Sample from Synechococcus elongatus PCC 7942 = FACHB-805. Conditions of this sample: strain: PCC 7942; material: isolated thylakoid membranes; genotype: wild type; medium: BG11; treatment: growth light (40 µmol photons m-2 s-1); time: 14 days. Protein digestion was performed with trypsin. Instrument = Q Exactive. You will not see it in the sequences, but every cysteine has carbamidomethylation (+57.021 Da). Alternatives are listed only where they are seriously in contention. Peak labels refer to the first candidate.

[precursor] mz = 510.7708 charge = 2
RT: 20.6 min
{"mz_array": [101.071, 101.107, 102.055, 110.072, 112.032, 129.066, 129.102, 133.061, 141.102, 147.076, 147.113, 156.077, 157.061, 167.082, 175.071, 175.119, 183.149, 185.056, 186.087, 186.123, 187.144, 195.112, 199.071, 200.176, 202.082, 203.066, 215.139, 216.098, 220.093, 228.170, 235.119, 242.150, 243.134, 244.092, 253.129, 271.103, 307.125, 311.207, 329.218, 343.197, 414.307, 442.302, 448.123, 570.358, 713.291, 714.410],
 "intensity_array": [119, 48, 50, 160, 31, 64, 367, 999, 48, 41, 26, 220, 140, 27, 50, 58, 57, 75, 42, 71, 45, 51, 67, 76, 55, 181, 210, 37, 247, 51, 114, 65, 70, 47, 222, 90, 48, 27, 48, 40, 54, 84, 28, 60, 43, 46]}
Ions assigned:
| m/z | ion |
|---|---|
| 101.071 | imm. Q |
| 101.107 | a1 |
| 133.061 | y1 |
| 147.076 | int. SS-28 |
| 157.061 | int. SS-18 |
| 175.071 | int. SS |
| 186.087 | int. QG |
| 187.144 | int. TL-28 |
| 200.176 | a2 |
| 202.082 | y2-18 |
| 203.066 | y2-17 |
| 215.139 | int. TL |
| 220.093 | y2 |
| 228.170 | b2 |
| 242.150 | int. LQ |
| 307.125 | y3 |
| 311.207 | b3-18 |
| 329.218 | b3 |
| 343.197 | int. TLQ |
| 414.307 | a4 |
| 442.302 | b4 |
| 570.358 | b5 |
| 714.410 | b7 |
Candidate: KVTLQGSSSN (confident, 99%)
PTMs: none; Chemical formula: C41H73N13O17; Share of listed intensity explained: 58%; Bonds covered: 7 of 9